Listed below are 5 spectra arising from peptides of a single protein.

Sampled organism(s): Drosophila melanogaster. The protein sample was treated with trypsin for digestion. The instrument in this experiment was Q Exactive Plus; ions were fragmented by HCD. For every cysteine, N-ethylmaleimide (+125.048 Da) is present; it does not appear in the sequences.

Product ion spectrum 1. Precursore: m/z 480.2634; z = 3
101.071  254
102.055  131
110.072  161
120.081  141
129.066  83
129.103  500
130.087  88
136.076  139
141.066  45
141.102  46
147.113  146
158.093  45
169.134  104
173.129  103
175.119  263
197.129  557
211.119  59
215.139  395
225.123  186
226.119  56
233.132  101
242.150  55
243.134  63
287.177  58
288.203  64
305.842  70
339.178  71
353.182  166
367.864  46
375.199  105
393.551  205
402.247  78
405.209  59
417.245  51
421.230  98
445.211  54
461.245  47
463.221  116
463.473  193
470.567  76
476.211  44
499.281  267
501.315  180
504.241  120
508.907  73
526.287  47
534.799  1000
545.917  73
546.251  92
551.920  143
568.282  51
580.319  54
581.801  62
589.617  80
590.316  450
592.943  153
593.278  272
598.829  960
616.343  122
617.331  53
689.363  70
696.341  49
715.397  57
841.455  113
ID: ELQARPQDVNIR
Confidence: 99%
Fragment matches:
101.071  254 immonium Q
102.055  131 a1
110.072  161 ?
120.081  141 ?
129.066  83 ?
129.103  500 ?
130.087  88 ?
136.076  139 ?
141.066  45 ?
141.102  46 ?
147.113  146 ?
158.093  45 y1-NH3
169.134  104 ?
173.129  103 ?
175.119  263 y1
197.129  557 ?
211.119  59 ?
215.139  395 a2
225.123  186 b2-H2O
226.119  56 internal PQ
233.132  101 ?
242.150  55 internal LQ
243.134  63 b2
287.177  58 ?
288.203  64 y2
305.842  70 ?
339.178  71 ?
353.182  166 b3-H2O
367.864  46 ?
375.199  105 ?
393.551  205 ?
402.247  78 y3
405.209  59 ?
417.245  51 ?
421.230  98 y7(2+)
445.211  54 ?
461.245  47 ?
463.221  116 ?
463.473  193 ?
470.567  76 ?
476.211  44 ?
499.281  267 y8(2+)
501.315  180 y4
504.241  120 ?
508.907  73 ?
526.287  47 y9-NH3(2+)
534.799  1000 y9(2+)
545.917  73 ?
546.251  92 ?
551.920  143 ?
568.282  51 ?
580.319  54 b5-H2O
581.801  62 ?
589.617  80 ?
590.316  450 y10-NH3(2+)
592.943  153 ?
593.278  272 ?
598.829  960 y10(2+)
616.343  122 y5
617.331  53 ?
689.363  70 ?
696.341  49 ?
715.397  57 ?
841.455  113 y7

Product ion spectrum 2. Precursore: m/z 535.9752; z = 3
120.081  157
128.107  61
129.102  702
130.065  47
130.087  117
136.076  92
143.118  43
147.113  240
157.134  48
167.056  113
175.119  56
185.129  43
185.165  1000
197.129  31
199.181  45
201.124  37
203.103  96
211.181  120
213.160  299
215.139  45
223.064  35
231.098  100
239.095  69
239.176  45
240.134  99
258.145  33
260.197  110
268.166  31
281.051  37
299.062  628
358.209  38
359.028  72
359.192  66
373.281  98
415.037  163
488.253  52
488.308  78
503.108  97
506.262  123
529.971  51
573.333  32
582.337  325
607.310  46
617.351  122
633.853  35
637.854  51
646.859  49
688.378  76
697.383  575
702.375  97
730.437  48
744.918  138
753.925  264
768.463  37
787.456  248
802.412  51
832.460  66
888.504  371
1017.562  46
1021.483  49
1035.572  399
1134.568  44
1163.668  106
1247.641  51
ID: VLTEKFTGLEDLLK
Confidence: 99%
Fragment matches:
120.081  157 immonium F
128.107  61 ?
129.102  702 y1-H2O
130.065  47 ?
130.087  117 y1-NH3
136.076  92 ?
143.118  43 ?
147.113  240 y1
157.134  48 ?
167.056  113 ?
175.119  56 ?
185.129  43 ?
185.165  1000 a2
197.129  31 internal LT-H2O
199.181  45 ?
201.124  37 ?
203.103  96 internal TE-CO
211.181  120 ?
213.160  299 b2
215.139  45 internal LT
223.064  35 ?
231.098  100 internal TE
239.095  69 ?
239.176  45 ?
240.134  99 internal EK-H2O
258.145  33 internal EK
260.197  110 y2
268.166  31 ?
281.051  37 ?
299.062  628 ?
358.209  38 ?
359.028  72 ?
359.192  66 internal TEK
373.281  98 y3
415.037  163 ?
488.253  52 ?
488.308  78 y4
503.108  97 ?
506.262  123 internal TEKF
529.971  51 precursor-H2O(3+)
573.333  32 y10-H2O(2+)
582.337  325 y10(2+)
607.310  46 ?
617.351  122 y5
633.853  35 ?
637.854  51 y11-H2O(2+)
646.859  49 y11(2+)
688.378  76 y12-H2O(2+)
697.383  575 y12(2+)
702.375  97 ?
730.437  48 y6
744.918  138 y13-H2O(2+)
753.925  264 y13(2+)
768.463  37 ?
787.456  248 y7
802.412  51 ?
832.460  66 ?
888.504  371 y8
1017.562  46 y9-H2O
1021.483  49 ?
1035.572  399 y9
1134.568  44 ?
1163.668  106 y10
1247.641  51 ?

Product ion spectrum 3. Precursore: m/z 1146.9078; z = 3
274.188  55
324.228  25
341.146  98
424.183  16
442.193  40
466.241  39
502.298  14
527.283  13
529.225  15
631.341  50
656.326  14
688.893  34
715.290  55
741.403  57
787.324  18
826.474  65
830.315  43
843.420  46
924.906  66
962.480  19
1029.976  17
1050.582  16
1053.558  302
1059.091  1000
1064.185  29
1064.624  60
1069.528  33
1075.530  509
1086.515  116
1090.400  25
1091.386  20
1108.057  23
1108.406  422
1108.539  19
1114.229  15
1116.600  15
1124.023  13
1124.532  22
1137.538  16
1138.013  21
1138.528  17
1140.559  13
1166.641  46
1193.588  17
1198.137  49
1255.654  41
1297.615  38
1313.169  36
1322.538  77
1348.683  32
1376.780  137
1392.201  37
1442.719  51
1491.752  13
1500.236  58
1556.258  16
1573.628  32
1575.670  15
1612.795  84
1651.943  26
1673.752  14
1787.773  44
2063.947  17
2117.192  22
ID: TLPQDTSADDYDPRPDFKPIIPLPDEVEVR
Confidence: 99%
Fragment matches:
274.188  55 y2
324.228  25 internal PII
341.146  98 internal PQD
424.183  16 ?
442.193  40 internal PQDT
466.241  39 internal DPRP
502.298  14 y4
527.283  13 y9(2+)
529.225  15 internal PQDTS
631.341  50 y5
656.326  14 b6
688.893  34 y12(2+)
715.290  55 ?
741.403  57 internal PRPDFK
787.324  18 ?
826.474  65 y14(2+)
830.315  43 ?
843.420  46 y7
924.906  66 ?
962.480  19 ?
1029.976  17 ?
1050.582  16 y18-NH3(2+)
1053.558  302 y9
1059.091  1000 y18(2+)
1064.185  29 ?
1064.624  60 ?
1069.528  33 ?
1075.530  509 y28(3+)
1086.515  116 ?
1090.400  25 ?
1091.386  20 ?
1108.057  23 ?
1108.406  422 ?
1108.539  19 ?
1114.229  15 ?
1116.600  15 y19(2+)
1124.023  13 ?
1124.532  22 ?
1137.538  16 ?
1138.013  21 ?
1138.528  17 ?
1140.559  13 ?
1166.641  46 y10
1193.588  17 b21(2+)
1198.137  49 y20(2+)
1255.654  41 y21(2+)
1297.615  38 ?
1313.169  36 y22(2+)
1322.538  77 b12
1348.683  32 y23(2+)
1376.780  137 y12
1392.201  37 y24(2+)
1442.719  51 y25(2+)
1491.752  13 ?
1500.236  58 y26(2+)
1556.258  16 ?
1573.628  32 ?
1575.670  15 ?
1612.795  84 y28(2+)
1651.943  26 y14
1673.752  14 ?
1787.773  44 b16
2063.947  17 ?
2117.192  22 y18

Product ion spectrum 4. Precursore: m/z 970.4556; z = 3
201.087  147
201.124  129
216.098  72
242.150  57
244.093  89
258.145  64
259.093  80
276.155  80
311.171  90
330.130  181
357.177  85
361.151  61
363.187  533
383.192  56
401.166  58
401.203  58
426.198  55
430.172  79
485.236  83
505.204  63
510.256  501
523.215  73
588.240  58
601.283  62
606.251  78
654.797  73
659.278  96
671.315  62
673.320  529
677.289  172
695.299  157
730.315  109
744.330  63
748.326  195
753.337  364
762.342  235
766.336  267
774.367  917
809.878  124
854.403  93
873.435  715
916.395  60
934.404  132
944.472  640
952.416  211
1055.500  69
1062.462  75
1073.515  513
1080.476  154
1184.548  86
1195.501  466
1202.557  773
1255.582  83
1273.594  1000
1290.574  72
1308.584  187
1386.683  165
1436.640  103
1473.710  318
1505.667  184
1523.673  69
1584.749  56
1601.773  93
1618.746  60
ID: YGSAGSTAAWQDLQSLAEEAVTYFSEK
Confidence: 99%
Fragment matches:
201.087  147 internal AE
201.124  129 internal SL
216.098  72 internal QS
242.150  57 internal LQ
244.093  89 internal QD
258.145  64 y2-H2O
259.093  80 internal EE
276.155  80 y2
311.171  90 ?
330.130  181 internal AEE
357.177  85 internal QDL
361.151  61 b4-H2O
363.187  533 y3
383.192  56 ?
401.166  58 internal AEEA
401.203  58 internal SLAE
426.198  55 ?
430.172  79 internal WQD
485.236  83 internal QDLQ
505.204  63 b6-H2O
510.256  501 y4
523.215  73 b6
588.240  58 ?
601.283  62 ?
606.251  78 b7-H2O
654.797  73 ?
659.278  96 ?
671.315  62 ?
673.320  529 y5
677.289  172 b8-H2O
695.299  157 b8
730.315  109 ?
744.330  63 ?
748.326  195 b9-H2O
753.337  364 ?
762.342  235 ?
766.336  267 b9
774.367  917 y6
809.878  124 ?
854.403  93 ?
873.435  715 y7
916.395  60 ?
934.404  132 b10-H2O
944.472  640 y8
952.416  211 b10
1055.500  69 y9-H2O
1062.462  75 b11-H2O
1073.515  513 y9
1080.476  154 b11
1184.548  86 y10-H2O
1195.501  466 b12
1202.557  773 y10
1255.582  83 y11-H2O
1273.594  1000 y11
1290.574  72 b13-H2O
1308.584  187 b13
1386.683  165 y12
1436.640  103 b14
1473.710  318 y13
1505.667  184 b15-H2O
1523.673  69 b15
1584.749  56 y14-NH3
1601.773  93 y14
1618.746  60 b16-H2O

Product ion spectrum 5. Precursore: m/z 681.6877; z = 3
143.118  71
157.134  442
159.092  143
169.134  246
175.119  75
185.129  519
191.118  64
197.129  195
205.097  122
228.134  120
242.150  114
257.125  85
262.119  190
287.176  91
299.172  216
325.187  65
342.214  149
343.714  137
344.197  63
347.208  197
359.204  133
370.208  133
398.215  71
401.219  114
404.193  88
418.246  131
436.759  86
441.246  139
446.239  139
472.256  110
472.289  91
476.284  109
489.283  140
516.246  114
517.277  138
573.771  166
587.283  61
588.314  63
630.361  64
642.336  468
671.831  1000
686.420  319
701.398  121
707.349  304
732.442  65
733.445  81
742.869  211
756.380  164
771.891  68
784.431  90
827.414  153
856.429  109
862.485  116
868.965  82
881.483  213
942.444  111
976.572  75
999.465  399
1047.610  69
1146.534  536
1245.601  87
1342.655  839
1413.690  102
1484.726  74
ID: LAFGGIAAPVFGDANPFGGHK
Confidence: 99%
Fragment matches:
143.118  71 ?
157.134  442 a2
159.092  143 ?
169.134  246 internal PV-CO
175.119  75 ?
185.129  519 b2
191.118  64 ?
197.129  195 internal PV
205.097  122 internal FG
228.134  120 internal GGI
242.150  114 internal GIA
257.125  85 ?
262.119  190 internal FGG
287.176  91 ?
299.172  216 internal GGIA
325.187  65 ?
342.214  149 ?
343.714  137 ?
344.197  63 internal PVF
347.208  197 ?
359.204  133 ?
370.208  133 ?
398.215  71 y4
401.219  114 internal PVFG
404.193  88 ?
418.246  131 a5
436.759  86 ?
441.246  139 ?
446.239  139 b5
472.256  110 ?
472.289  91 ?
476.284  109 ?
489.283  140 ?
516.246  114 internal PVFGD
517.277  138 ?
573.771  166 y11(2+)
587.283  61 internal PVFGDA
588.314  63 ?
630.361  64 b7
642.336  468 y6
671.831  1000 y13(2+)
686.420  319 ?
701.398  121 b8
707.349  304 y14(2+)
732.442  65 ?
733.445  81 ?
742.869  211 y15(2+)
756.380  164 y7
771.891  68 ?
784.431  90 ?
827.414  153 y8
856.429  109 y18(2+)
862.485  116 ?
868.965  82 ?
881.483  213 ?
942.444  111 y9
976.572  75 ?
999.465  399 y10
1047.610  69 ?
1146.534  536 y11
1245.601  87 y12
1342.655  839 y13
1413.690  102 y14
1484.726  74 y15

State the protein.
E3 SUMO-protein ligase RanBP2 (Nup358, A0A0B4K7J2).